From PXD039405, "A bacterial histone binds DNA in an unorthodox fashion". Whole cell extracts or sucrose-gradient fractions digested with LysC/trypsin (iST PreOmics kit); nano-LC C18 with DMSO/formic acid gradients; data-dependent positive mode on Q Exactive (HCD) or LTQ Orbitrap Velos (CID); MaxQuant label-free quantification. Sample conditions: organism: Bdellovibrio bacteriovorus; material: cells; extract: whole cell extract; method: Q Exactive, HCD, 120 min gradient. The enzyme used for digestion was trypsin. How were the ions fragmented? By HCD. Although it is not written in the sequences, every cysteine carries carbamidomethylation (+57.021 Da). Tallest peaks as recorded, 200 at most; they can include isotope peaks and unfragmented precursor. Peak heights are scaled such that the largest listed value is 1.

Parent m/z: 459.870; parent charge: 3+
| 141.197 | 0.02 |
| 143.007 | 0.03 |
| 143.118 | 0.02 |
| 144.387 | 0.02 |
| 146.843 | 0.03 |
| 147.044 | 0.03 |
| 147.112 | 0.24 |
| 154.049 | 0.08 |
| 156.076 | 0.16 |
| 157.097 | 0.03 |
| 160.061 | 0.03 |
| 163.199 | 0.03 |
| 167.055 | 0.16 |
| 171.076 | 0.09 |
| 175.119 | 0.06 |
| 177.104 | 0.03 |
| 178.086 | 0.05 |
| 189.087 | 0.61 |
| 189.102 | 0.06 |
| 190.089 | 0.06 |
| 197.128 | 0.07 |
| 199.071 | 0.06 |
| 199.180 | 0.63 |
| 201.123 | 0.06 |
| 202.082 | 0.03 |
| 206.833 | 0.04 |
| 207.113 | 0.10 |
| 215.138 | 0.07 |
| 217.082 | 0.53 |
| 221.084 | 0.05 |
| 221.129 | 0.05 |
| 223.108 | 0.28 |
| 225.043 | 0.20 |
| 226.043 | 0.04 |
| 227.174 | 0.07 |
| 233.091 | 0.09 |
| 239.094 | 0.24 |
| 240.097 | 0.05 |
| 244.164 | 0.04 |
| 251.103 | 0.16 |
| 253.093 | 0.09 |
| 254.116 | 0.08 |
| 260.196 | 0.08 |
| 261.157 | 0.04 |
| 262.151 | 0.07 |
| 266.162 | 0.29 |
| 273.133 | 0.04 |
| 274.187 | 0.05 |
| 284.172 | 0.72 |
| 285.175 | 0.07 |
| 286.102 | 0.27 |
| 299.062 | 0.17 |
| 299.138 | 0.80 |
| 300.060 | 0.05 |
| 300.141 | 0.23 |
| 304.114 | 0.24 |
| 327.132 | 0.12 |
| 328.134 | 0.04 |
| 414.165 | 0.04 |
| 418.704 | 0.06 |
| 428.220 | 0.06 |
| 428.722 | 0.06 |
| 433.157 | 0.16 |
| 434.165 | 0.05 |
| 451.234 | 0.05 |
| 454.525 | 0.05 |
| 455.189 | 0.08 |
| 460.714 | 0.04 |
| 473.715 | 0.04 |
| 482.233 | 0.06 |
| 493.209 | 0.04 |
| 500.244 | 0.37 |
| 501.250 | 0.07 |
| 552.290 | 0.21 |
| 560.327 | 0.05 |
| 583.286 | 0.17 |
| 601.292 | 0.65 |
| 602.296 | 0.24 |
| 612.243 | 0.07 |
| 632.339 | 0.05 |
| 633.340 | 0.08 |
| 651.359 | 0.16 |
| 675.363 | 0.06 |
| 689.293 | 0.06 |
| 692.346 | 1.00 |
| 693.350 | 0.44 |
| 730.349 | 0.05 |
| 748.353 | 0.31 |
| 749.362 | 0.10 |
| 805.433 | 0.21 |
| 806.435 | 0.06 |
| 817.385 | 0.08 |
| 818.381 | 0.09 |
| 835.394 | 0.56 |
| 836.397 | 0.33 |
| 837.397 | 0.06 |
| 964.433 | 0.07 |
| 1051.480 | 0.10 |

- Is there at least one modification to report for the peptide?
  Modifications to report: none.

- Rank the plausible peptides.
  YYSESFTTDHK
Certainty: confident, 99%

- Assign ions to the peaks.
  y1: 147.112
y2-H2O: 266.162
y2: 284.172
y2 13C: 285.175
internal SES-H2O: 286.102
a2: 299.138
a2 13C: 300.141
internal SES: 304.114
b2: 327.132
b2 13C: 328.134
b3: 414.165
internal TTDH: 455.189
y8-H2O²⁺: 473.715
y4-H2O: 482.233
y4: 500.244
y4 13C: 501.250
y5-H2O: 583.286
y5: 601.292
y5 13C: 602.296
y6-H2O: 730.349
y6: 748.353
y6 13C: 749.362
y7-H2O: 817.385
y7: 835.394
y7 13C: 836.397
y7 13C2: 837.397
y8: 964.433

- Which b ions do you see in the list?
  b2 and b3.

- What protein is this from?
  Uncharacterized protein (B9G79_08075, A0A1Z3N7Y7, Bdellovibrio bacteriovorus), residues 209 to 219.